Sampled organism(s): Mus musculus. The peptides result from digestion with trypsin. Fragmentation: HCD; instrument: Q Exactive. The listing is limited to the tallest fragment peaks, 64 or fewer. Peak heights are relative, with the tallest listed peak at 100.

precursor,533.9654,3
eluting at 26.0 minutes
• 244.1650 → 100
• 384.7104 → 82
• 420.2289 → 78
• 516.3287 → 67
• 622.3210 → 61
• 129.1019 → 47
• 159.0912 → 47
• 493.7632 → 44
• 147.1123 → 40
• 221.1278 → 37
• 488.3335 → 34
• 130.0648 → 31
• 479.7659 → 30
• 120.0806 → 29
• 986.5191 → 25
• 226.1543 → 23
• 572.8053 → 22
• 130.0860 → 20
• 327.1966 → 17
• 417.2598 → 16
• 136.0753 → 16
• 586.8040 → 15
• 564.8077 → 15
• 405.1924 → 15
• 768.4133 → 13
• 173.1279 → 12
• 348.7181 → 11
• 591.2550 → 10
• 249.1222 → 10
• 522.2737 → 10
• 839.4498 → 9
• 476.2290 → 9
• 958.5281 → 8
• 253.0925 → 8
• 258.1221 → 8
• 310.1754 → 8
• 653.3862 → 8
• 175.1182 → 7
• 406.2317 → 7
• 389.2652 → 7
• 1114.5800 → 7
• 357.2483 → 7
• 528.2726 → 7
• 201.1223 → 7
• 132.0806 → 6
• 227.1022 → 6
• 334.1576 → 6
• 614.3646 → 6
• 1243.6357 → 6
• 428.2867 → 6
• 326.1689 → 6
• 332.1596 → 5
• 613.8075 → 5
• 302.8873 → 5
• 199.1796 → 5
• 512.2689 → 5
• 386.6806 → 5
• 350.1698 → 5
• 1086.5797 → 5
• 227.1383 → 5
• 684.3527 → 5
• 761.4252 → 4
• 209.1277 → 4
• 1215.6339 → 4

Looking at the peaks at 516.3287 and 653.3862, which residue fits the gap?
Peak-to-peak difference 137.0575; matches histidine (H), residue mass 137.0589.

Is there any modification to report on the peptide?
No modifications to list.

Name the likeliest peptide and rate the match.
{"RFLVHDAFWALPK": "very high"}

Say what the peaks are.
imm. F (120.08), y1-H2O (129.10), y1-NH3 (130.09), y1 (147.11), imm. W (159.09), y2-H2O (226.15), y2-NH3 (227.14), y2 (244.17), int. HD (253.09), int. WA (258.12), b5^2 (327.20), y3 (357.25), b6^2 (384.71), a3 (389.27), int. AFW (405.19), b3 (417.26), b7^2 (420.23), y4 (428.29), int. AFWA (476.23), a4 (488.33), b8^2 (493.76), b4 (516.33), b9^2 (586.80), b10-NH3^2 (613.81), y5 (614.36), b10^2 (622.32), b5 (653.39), y6 (761.43), b6 (768.41), b7 (839.45), a8 (958.53), b8 (986.52), a10 (1215.63), b10 (1243.64)

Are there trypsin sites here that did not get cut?
No cut occurred after R1, so the count is 1.

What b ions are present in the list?
b3, b4, b5, b6, b7, b8, b9 and b10.

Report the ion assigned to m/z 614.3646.
The ion observed at m/z 614.3646 is y5. It represents the last 5 residues (WALPK), charge 1+.

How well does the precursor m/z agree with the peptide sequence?
Theoretical m/z = 533.9647, thus error = +1.4 ppm.